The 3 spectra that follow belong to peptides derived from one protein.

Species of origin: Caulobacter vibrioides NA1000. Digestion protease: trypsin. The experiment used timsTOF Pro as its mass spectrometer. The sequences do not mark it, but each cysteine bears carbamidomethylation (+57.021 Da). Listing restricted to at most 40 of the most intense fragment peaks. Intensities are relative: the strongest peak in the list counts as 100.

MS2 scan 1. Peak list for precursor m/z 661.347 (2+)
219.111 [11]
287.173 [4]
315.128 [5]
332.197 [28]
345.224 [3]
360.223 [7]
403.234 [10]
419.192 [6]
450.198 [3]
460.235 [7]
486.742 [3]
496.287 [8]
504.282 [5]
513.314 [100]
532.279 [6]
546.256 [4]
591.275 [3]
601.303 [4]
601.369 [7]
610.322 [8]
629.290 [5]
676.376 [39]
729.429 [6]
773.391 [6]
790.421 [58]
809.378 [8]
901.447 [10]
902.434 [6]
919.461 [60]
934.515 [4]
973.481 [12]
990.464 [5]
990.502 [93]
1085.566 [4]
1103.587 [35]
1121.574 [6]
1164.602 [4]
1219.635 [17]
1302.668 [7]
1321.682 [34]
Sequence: AFIAENYPAGLR
Probability correct: 99%
Annotated peaks: 513.314 y5, 990.502 y9, 919.461 y8, 790.421 y7, 676.376 y6, 1103.587 y10, 1321.682 prec, 332.197 b3, 973.481 y9-NH3, 219.111 b2, 403.234 b4, 901.447 y8-H2O, 496.287 y5-NH3, 809.378 b7, 460.235 y8 2+, 902.434 y8-NH3, 532.279 b5, 773.391 y7-NH3, 629.290 b6-NH3, 315.128 internal AEN, 504.282 a5, 1085.566 y10-H2O, 345.224 y3
Probably co-isolated: TPMGGFQGALGGVK [z=2] - 360.223 y4, 601.369 y7, 729.429 y8, 1121.574 y12

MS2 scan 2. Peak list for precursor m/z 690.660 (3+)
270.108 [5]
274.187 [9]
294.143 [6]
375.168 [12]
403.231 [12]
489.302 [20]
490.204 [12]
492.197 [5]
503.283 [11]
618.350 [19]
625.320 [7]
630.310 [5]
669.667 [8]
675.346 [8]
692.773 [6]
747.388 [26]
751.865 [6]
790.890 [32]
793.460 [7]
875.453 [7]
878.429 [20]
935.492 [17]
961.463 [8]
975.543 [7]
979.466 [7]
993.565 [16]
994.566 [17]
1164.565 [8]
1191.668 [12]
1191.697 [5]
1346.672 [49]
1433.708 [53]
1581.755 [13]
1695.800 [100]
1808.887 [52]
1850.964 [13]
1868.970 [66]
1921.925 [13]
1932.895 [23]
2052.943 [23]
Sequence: M(ox)NLDFSPEDLAFRDEVR
Probability correct: 99%
Annotated peaks: 1695.800 y14, 1433.708 y12, 1808.887 y15, 1346.672 y11, 790.890 y13 2+, 375.168 b3, 490.204 b4, 403.231 y3, 503.283 y8 2+, 274.187 y2, 625.320 y10 2+

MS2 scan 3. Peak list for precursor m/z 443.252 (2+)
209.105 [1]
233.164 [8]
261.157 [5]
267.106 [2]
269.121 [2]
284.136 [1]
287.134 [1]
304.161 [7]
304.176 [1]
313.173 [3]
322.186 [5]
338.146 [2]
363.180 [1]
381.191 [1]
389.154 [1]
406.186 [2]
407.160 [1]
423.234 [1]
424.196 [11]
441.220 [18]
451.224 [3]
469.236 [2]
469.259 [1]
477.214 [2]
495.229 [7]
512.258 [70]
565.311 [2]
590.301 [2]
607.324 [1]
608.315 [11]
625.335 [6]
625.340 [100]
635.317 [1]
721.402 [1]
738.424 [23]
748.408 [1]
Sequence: FLLAHER
Probability correct: 99%
Annotated peaks: 625.340 y5, 512.258 y4, 738.424 y6, 441.220 y3, 424.196 y3-NH3, 608.315 y5-NH3, 233.164 a2, 495.229 y4-NH3, 304.161 y2, 322.186 internal LAH, 261.157 b2, 313.173 y5 2+, 267.106 internal HE, 338.146 internal AHE, 209.105 internal AH, 607.324 y5-H2O, 721.402 y6-NH3, 287.134 y2-NH3

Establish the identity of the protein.
Acyl-CoA dehydrogenase (CCNA_01368, A0A0H3C7R5).

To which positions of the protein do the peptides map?
MNLDFSPEDLAFRDEVR (1-17), AFIAENYPAGLR (18-29), FLLAHER (244-250).

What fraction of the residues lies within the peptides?
9% coverage, from 36 of 404 residues.